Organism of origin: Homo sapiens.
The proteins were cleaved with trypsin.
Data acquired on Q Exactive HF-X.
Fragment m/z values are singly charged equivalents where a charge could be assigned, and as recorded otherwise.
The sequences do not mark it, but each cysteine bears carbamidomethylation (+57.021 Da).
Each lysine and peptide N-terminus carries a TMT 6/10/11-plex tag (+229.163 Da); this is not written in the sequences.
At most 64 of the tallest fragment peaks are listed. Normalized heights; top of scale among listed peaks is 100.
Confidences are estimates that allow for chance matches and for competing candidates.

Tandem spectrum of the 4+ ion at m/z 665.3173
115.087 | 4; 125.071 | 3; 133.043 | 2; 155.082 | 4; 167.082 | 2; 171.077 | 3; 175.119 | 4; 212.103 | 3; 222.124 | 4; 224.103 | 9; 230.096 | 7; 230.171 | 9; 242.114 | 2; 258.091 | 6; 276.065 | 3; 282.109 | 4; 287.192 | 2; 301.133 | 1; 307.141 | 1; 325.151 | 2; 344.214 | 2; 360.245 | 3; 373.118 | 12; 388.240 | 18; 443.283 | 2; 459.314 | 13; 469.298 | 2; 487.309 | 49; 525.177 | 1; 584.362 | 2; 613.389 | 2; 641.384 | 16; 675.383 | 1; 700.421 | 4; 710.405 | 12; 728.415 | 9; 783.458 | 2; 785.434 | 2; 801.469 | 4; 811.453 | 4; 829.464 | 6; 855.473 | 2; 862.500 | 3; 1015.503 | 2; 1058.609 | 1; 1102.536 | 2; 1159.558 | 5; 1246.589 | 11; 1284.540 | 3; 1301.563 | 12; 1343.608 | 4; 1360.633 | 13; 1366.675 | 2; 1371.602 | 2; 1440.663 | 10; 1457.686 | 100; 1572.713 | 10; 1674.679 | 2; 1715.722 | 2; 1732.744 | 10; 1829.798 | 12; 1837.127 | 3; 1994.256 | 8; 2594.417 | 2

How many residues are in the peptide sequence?
20 amino acid residues.

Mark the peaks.
175.119: y1+ +R, 855.473: y4+ +YCK, 1015.503: y5+ +C, 1102.536: y6+ +S, 1159.558: y7+ +G, 1246.589: y8+ +S, 1360.633: y9+ +N, 1457.686: y10+ +P, 1572.713: y11+ +D, 1732.744: y12+ +C, 1829.798: y13+ +P, 287.192: b1+ +G, 388.240: b2+ +T, 487.309: b3+ +V, 584.362: b4+ +P, 641.384: b5+ +G, 728.415: b6+ +S, 829.464: b7+ +T, 675.383: y3-NH3+, 1343.608: y9-NH3+, 1440.663: y10-NH3+, 1715.722: y12-NH3+, 469.298: b3-H2O+, 710.405: b6-H2O+, 811.453: b7-H2O+, 360.245: a2+, 459.314: a3+, 613.389: a5+, 700.421: a6+, 801.469: a7+, 155.082: internal PG, 212.103: internal PN, 224.103: internal PGS-H2O, 230.096: internal PC-CO, 242.114: internal PGS, 258.091: internal PC, 276.065: internal CD, 373.118: internal PCD, 133.043: Imm-C(cam), 230.171: cleaved tag

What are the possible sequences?
GTVPGSTPCDPNSGSCYCKR, 99%

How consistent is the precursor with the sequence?
The mass error is 0.0 ppm, as the calculated m/z is 665.3173.